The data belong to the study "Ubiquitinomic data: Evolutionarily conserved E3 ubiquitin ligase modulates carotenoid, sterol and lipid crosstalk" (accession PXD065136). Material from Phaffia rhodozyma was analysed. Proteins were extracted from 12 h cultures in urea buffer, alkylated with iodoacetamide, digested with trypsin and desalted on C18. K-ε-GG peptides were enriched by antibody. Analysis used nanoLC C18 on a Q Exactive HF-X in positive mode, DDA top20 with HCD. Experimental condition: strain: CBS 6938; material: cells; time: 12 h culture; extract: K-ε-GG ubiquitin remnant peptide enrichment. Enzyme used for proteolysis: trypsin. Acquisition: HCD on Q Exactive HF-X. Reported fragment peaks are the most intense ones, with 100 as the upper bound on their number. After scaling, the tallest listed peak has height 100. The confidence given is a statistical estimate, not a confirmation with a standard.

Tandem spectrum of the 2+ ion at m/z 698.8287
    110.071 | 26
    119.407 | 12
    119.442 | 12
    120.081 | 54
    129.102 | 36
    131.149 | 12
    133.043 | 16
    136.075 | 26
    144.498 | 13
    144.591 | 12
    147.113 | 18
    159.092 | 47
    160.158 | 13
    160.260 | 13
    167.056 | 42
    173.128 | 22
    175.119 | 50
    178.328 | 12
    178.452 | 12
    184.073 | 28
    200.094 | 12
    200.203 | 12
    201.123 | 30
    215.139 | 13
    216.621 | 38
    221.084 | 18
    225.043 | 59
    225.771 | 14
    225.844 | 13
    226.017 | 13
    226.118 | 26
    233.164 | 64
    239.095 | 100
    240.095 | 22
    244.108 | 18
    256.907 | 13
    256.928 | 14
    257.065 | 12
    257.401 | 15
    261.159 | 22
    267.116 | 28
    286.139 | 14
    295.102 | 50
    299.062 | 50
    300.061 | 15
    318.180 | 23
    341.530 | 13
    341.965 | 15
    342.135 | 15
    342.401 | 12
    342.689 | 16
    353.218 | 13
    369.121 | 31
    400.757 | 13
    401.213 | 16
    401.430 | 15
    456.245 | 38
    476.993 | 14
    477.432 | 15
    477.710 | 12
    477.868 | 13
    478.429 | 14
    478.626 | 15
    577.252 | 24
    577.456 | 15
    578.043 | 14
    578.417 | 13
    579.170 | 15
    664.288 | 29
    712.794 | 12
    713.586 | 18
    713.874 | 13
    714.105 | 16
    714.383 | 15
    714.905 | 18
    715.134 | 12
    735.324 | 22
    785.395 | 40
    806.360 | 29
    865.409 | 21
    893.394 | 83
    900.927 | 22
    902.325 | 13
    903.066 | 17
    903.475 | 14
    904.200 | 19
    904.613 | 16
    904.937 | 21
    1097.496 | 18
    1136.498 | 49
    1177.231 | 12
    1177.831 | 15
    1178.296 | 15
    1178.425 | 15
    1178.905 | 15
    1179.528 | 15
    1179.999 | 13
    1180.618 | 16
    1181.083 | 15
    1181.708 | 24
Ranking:
1. LFGWSAASSAEDR, 0.99
Theoretical neutral mass: 1395.6419 Da
Explained intensity: 22%
Cleavages seen: 8 of 12
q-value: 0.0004
Source protein: Glycerol-3-phosphate o-acyltransferase (A0A0F7SPP9)
Observed mass: 1395.643 Da
Order not shown by the fragments: L1-F2, S9-D12
Assigned peaks: 120.081 is imm F; 159.092 is imm W; 175.119 is y1; 233.164 is a2; 261.159 is b2; 318.180 is b3; 577.252 is y5; 664.288 is y6; 735.324 is y7; 806.360 is y8; 893.394 is y9; 1136.498 is y11